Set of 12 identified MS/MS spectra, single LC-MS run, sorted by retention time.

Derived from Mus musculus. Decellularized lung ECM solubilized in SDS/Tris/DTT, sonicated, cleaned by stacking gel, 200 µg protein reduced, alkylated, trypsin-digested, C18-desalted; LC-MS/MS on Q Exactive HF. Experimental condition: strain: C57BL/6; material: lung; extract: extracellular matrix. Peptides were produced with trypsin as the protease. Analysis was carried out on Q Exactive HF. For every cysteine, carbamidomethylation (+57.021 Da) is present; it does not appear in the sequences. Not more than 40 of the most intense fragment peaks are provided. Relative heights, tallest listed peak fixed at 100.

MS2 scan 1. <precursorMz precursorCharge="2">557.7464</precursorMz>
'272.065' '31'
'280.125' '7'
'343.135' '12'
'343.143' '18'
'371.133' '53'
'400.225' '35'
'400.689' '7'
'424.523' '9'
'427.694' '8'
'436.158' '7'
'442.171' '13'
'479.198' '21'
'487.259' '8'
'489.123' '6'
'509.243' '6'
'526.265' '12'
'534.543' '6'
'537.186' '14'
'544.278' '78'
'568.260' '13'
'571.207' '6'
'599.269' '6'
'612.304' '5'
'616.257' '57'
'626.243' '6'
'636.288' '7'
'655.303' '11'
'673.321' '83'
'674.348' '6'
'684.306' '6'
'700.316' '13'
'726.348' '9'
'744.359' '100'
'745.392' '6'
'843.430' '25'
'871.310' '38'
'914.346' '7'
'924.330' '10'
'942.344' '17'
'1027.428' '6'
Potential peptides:
- [-17.0265]-QCVAEGSPQR (very strong)
PTMs: cyclisation to pyroglutamate on the N-terminus | From protein: Nidogen-1 (Nid1, P10493)
Assignments: 272.065 b2 | 343.143 a3 | 371.133 b3 | 400.225 y3 | 442.171 b4 | 487.259 y4 | 526.265 y5-H2O | 544.278 y5 | 571.207 b5 | 655.303 y6-H2O | 673.321 y6 | 726.348 y7-H2O | 744.359 y7 | 843.430 y8

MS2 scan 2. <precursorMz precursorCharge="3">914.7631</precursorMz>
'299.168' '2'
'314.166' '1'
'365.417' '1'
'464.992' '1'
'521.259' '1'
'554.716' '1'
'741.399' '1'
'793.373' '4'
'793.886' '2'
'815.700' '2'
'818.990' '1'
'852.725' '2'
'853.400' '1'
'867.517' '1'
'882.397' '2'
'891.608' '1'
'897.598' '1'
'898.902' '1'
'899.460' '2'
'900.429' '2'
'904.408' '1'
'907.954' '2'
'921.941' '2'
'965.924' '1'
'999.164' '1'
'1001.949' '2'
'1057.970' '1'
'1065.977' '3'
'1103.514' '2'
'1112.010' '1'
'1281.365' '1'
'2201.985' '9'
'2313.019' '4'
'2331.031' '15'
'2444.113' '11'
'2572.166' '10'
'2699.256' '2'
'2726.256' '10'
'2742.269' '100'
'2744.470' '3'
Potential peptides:
- VAQLEAQCQEPCKDSVQIHDTTGK (strong)
PTMs: only the fixed ones | From protein: Fibrinogen gamma chain (Fgg, Q8VCM7)
Assignments: 299.168 b3 | 521.259 y5 | 793.373 y14++ | 882.397 b8-H2O | 899.460 y8 | 900.429 b8 | 921.941 y16++ | 1001.949 y17++ | 1065.977 y18++ | 2201.985 y19 | 2313.019 y20-H2O | 2331.031 y20 | 2444.113 y21 | 2572.166 y22 | 2742.269 precursor

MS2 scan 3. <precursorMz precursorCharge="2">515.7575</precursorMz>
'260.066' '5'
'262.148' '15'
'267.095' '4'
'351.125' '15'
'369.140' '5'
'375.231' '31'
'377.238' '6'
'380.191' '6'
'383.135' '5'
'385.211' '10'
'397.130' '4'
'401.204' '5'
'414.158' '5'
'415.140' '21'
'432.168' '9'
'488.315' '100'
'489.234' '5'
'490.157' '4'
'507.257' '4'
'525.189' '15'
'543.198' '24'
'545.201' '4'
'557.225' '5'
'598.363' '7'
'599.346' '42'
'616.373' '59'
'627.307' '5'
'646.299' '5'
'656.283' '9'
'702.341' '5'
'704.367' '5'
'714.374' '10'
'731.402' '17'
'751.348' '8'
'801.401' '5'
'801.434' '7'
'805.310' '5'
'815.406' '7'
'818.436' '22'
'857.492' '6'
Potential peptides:
- [-17.0265]-QTSDQLLSR (very strong)
PTMs: cyclisation to pyroglutamate on the N-terminus | From protein: Laminin subunit gamma-2 (Lamc2, Q61092)
Assignments: 262.148 y2 | 375.231 y3 | 397.130 b4-H2O | 401.204 y7-NH3++ | 415.140 b4 | 432.168 int TSDQ | 488.315 y4 | 525.189 b5-H2O | 543.198 b5 | 598.363 y5-H2O | 599.346 y5-NH3 | 616.373 y5 | 656.283 b6 | 714.374 y6-NH3 | 731.402 y6 | 751.348 b7-H2O | 801.401 y7-NH3 | 818.436 y7

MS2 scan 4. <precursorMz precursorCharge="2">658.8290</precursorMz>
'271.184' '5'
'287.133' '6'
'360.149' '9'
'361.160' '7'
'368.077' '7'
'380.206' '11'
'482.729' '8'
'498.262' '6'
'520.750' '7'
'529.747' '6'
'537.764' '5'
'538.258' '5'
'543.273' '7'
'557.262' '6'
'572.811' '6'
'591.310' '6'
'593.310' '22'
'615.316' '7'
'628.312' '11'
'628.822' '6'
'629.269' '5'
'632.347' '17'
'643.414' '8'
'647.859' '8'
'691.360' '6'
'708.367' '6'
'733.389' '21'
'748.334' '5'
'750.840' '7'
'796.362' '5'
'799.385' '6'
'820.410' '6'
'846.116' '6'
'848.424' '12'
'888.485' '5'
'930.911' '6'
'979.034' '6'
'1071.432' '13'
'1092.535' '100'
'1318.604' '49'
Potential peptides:
- [-17.0265]-QIPFDTTNNRK (strong)
PTMs: cyclisation to pyroglutamate on the N-terminus | From protein: Integrin alpha-8 (Itga8, A2ARA8)
Assignments: 537.764 y9-H2O++ | 538.258 y9-NH3++ | 615.316 y5-NH3 | 632.347 y5 | 733.389 y6 | 848.424 y7 | 1092.535 y9

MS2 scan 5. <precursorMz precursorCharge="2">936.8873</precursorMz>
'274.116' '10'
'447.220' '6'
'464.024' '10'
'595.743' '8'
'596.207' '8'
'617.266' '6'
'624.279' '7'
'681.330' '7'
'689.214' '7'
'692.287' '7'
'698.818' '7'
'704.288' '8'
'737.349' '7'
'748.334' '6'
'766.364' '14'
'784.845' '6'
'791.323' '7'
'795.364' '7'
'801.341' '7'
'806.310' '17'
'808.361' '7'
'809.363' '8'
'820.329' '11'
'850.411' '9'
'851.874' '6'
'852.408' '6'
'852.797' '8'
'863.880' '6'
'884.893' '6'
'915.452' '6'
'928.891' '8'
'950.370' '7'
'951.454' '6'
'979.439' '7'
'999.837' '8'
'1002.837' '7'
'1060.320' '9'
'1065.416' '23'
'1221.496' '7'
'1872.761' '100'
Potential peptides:
- LCSGFSGVCVDEDGNEK (strong)
PTMs: only the fixed ones | From protein: von Willebrand factor (Vwf, Q8CIZ8)
Assignments: 274.116 b2 | 447.220 y4 | 791.323 y15-H2O++ | 806.310 y7 | 808.361 b8 | 950.370 b9-H2O | 1065.416 y9 | 1221.496 y11 | 1872.761 precursor

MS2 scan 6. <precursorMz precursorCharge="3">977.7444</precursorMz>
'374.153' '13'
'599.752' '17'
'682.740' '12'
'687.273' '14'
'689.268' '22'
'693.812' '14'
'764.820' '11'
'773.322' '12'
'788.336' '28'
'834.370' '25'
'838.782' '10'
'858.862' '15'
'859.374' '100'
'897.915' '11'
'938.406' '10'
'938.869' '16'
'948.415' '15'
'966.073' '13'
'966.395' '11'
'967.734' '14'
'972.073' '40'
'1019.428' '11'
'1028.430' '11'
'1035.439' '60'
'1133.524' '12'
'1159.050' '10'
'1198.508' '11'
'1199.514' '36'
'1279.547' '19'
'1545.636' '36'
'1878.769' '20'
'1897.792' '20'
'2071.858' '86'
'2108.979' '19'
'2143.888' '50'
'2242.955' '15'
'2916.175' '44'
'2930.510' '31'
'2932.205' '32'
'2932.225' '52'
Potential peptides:
- NVCPAM[+15.9949]VAPVCGSDASTYSNECELQR (strong)
PTMs: oxidation on M6 | From protein: Agrin (Agrn, A2ASQ1)
Assignments: 599.752 y9++ | 689.268 b6 | 788.336 b7 | 834.370 y6 | 858.862 y15++ | 859.374 b8 | 938.406 b9-H2O | 938.869 y16++ | 948.415 y7 | 972.073 precursor-NH3+++ | 1035.439 y8 | 1198.508 y9 | 1279.547 y23++ | 1545.636 b15 | 1878.769 b18-H2O | 2143.888 y19 | 2242.955 y20

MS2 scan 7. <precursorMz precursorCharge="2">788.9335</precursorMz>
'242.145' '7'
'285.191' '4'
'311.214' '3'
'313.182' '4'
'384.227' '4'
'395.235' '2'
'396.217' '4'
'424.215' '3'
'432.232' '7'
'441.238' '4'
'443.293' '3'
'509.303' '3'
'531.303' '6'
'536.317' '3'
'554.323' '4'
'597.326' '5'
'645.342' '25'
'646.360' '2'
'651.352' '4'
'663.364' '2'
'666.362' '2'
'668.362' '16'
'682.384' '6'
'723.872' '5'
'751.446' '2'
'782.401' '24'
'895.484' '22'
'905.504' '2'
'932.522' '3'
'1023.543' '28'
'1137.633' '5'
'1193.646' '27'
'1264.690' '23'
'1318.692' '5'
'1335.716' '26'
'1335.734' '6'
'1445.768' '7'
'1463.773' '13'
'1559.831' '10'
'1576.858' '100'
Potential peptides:
- LQAAGIQLHNVWAR (very strong)
PTMs: none
Assignments: 242.145 b2 | 285.191 a3 | 313.182 b3 | 384.227 b4 | 424.215 b5-NH3 | 432.232 y3 | 441.238 b5 | 531.303 y4 | 536.317 b6-H2O | 554.323 b6 | 597.326 y10++ | 645.342 y5 | 666.362 b12++ | 668.362 y12++ | 682.384 b7 | 723.872 y13-NH3++ | 782.401 y6 | 895.484 y7 | 932.522 b9 | 1023.543 y8 | 1193.646 y10 | 1264.690 y11 | 1318.692 y12-NH3 | 1335.734 y12 | 1463.773 y13 | 1576.858 precursor

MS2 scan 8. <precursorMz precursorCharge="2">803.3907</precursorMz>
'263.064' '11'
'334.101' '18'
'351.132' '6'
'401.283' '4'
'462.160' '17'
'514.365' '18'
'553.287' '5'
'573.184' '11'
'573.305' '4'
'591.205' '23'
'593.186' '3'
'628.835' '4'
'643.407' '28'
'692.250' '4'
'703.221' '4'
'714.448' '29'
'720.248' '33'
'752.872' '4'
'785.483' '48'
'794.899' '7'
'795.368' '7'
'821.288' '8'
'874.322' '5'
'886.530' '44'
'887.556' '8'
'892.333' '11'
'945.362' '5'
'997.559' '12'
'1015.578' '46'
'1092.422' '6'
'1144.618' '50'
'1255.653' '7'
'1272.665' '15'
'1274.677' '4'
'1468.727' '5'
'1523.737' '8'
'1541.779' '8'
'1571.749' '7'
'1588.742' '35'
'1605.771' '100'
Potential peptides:
- M[+15.9949]DAQEETAAEILLR (very strong)
PTMs: oxidation on M1 | From protein: EMILIN-1 (Emilin1, Q99K41)
Assignments: 263.064 b2 | 334.101 b3 | 401.283 y3 | 462.160 b4 | 514.365 y4 | 573.184 b5-H2O | 591.205 b5 | 643.407 y5 | 692.250 a6 | 703.221 b6-NH3 | 714.448 y6 | 720.248 b6 | 785.483 y7 | 821.288 b7 | 874.322 b8-H2O | 886.530 y8 | 892.333 b8 | 945.362 b9-H2O | 997.559 y9-H2O | 1015.578 y9 | 1092.422 b10 | 1144.618 y10 | 1255.653 y11-NH3 | 1272.665 y11 | 1605.771 precursor

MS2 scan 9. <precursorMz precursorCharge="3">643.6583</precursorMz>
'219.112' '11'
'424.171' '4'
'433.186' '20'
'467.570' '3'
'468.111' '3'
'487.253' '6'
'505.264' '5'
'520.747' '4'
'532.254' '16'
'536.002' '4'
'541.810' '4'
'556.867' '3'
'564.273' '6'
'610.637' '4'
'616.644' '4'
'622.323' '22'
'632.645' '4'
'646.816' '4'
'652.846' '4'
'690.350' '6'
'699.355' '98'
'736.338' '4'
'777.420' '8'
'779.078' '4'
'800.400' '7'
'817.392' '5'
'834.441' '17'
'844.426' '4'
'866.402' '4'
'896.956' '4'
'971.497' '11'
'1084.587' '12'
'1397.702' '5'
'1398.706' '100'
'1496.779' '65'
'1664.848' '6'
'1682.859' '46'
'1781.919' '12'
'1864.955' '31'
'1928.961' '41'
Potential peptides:
- M[+15.9949]VWVPSELHGFEAAALR (very strong)
PTMs: oxidation on M1 | From protein: Myosin-14 (Myh14, Q6URW6)
Assignments: 219.112 a2 | 433.186 b3 | 532.254 b4 | 564.273 int PSELH | 622.323 precursor-CH4SO+++ | 690.350 y13-H2O++ | 699.355 y13++ | 777.420 y7 | 834.441 y8 | 971.497 y9 | 1084.587 y10 | 1397.702 y13 | 1496.779 y14 | 1664.848 y15-H2O | 1682.859 y15 | 1781.919 y16 | 1928.961 precursor

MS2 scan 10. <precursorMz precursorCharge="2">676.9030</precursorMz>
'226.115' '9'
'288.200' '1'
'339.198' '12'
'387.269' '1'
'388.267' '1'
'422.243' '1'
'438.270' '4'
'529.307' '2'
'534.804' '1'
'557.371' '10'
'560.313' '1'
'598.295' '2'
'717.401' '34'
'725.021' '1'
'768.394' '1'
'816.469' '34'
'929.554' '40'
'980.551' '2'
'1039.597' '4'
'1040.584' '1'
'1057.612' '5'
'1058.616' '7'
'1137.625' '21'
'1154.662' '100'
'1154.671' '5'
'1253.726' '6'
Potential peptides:
- VVPQLVCGLVLR (very strong)
PTMs: only the fixed ones | From protein: Pulmonary surfactant-associated protein B (Sftpb, P50405)
Assignments: 226.115 int PQ | 288.200 y2 | 339.198 int PQL | 387.269 y3 | 438.270 int VPQL | 529.307 y9++ | 557.371 y5 | 598.295 int PQLVC | 717.401 y6 | 816.469 y7 | 929.554 y8 | 1040.584 y9-NH3 | 1057.612 y9 | 1137.625 y10-NH3 | 1154.671 y10 | 1253.726 y11

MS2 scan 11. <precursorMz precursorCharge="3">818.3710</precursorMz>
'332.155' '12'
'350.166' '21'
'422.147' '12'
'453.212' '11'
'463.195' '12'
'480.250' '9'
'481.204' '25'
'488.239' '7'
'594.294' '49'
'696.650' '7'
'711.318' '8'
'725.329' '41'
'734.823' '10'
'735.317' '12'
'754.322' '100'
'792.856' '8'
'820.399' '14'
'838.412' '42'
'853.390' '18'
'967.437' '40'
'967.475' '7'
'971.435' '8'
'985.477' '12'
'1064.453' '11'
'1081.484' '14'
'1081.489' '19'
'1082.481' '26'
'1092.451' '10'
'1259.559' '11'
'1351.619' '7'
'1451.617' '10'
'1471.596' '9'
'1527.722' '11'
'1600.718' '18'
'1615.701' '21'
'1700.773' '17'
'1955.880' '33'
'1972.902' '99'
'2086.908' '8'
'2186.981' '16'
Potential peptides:
- FTTMPFLFCNINNVCNFASR (very strong)
PTMs: only the fixed ones | From protein: Collagen alpha-3(IV) chain (Col4a3, Q9QZS0)
Assignments: 332.155 b3-H2O | 350.166 b3 | 422.147 int FCN | 453.212 a4 | 463.195 b4-H2O | 480.250 y4 | 481.204 b4 | 594.294 y5 | 725.329 b6 | 734.823 y12++ | 754.322 y6 | 820.399 b7-H2O | 838.412 b7 | 853.390 y7 | 967.437 y8 | 967.475 b8-H2O | 985.477 b8 | 1064.453 y9-NH3 | 1081.484 y9 | 1259.559 b10 | 1451.617 y12-NH3 | 1600.718 b13 | 1615.701 y13 | 1955.880 b16-H2O | 1972.902 y16 | 2086.908 y17-NH3 | 2186.981 y18-H2O

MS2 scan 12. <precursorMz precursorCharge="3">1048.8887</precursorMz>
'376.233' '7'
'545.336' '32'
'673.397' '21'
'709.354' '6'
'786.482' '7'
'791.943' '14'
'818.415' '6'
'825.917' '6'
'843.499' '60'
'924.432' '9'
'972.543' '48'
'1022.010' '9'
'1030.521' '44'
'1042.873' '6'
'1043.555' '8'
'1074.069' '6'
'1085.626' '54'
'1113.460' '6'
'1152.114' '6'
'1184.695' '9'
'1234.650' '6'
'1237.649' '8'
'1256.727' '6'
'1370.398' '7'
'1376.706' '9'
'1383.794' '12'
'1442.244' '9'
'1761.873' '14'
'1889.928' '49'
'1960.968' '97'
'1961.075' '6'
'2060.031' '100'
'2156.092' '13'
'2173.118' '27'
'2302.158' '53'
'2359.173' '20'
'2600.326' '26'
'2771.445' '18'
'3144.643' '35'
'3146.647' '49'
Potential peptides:
- LQLVGSGLHEAEAAGEAQQAVLEGLQGLLSR (strong)
PTMs: none | From protein: EMILIN-1 (Emilin1, Q99K41)
Assignments: 545.336 y5 | 673.397 y6 | 786.482 y7 | 791.943 y15++ | 843.499 y8 | 972.543 y9 | 1022.010 b21-NH3++ | 1030.521 b21++ | 1085.626 y10 | 1184.695 y11 | 1234.650 b12 | 1376.706 b14 | 1383.794 y13 | 1442.244 b29++ | 1761.873 b18 | 1889.928 b19 | 1960.968 b20 | 2060.031 b21 | 2156.092 b22-NH3 | 2173.118 b22 | 2302.158 b23 | 2359.173 b24 | 2600.326 b26 | 3144.643 precursor